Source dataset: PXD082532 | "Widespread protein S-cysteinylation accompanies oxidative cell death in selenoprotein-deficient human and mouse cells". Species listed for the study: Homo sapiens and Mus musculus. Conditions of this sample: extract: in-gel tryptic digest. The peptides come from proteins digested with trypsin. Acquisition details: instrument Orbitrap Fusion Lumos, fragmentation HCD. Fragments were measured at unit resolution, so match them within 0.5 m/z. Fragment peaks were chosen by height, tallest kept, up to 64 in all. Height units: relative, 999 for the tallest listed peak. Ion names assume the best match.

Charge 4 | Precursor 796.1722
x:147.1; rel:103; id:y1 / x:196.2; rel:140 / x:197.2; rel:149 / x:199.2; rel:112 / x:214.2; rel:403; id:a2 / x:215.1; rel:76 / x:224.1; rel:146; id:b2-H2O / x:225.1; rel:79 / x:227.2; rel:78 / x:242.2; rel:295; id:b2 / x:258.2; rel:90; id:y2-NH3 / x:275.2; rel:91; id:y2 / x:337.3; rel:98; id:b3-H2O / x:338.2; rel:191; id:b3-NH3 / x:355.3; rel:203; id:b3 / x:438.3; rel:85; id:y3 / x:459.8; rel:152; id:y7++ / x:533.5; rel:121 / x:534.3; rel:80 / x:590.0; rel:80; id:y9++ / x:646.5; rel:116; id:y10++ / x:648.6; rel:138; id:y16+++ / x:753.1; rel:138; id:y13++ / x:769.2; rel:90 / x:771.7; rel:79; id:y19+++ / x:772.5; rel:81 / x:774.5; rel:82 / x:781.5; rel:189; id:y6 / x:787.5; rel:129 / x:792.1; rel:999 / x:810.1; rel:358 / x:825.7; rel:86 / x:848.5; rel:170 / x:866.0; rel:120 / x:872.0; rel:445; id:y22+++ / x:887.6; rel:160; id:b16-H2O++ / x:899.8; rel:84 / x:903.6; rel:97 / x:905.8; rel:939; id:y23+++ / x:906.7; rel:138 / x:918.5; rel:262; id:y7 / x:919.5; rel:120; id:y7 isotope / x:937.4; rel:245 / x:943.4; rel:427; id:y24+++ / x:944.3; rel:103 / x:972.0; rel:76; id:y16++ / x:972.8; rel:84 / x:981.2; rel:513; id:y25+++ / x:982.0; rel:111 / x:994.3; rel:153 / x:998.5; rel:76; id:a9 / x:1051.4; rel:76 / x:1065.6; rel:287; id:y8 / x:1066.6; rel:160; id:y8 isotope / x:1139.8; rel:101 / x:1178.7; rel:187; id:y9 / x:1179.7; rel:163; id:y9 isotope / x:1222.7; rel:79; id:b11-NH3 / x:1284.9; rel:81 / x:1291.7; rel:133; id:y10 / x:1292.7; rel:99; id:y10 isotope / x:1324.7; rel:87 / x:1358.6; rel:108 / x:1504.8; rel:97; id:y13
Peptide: QLLLTADDRVNPC(+125.05)IGGVILFHETLYQK
Confidence: 99%
Modifications: N-ethylmaleimide on C13
Chemical formula: C144H229N37O42S
Error: -1.4 ppm
Share of listed intensity explained: 61%
Bonds covered: 15 of 26
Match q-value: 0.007